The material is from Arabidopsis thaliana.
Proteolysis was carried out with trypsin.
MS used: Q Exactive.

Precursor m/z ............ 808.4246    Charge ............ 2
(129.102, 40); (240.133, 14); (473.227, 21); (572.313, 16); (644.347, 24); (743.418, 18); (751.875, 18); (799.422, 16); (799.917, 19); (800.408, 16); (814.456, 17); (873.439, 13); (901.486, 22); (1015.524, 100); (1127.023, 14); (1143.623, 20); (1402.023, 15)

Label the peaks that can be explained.
473.23 -> b4; 572.31 -> y10 2+; 644.35 -> y5; 743.42 -> y6; 751.88 -> y13 2+; 799.42 -> p-H2O 2+; 799.92 -> p-NH3 2+; 814.46 -> y7; 873.44 -> b8; 901.49 -> y8; 1015.52 -> y9; 1143.62 -> y10

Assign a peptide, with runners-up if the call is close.
#1 LTEEKNSAVQLNNR - confident